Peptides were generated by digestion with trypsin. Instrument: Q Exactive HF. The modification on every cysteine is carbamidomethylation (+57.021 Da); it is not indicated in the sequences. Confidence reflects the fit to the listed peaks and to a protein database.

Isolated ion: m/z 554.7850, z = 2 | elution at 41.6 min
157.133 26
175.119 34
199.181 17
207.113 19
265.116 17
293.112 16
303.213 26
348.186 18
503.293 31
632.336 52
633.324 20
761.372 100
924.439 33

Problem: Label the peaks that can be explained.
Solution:
a2 157.133
y1 175.119
int(YE-CO) 265.116
int(YE) 293.112
y2 303.213
b3 348.186
y4 503.293
y5 632.336
y6 761.372
y7 924.439

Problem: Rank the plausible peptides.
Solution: LAYEEAEKR
P(correct): 99%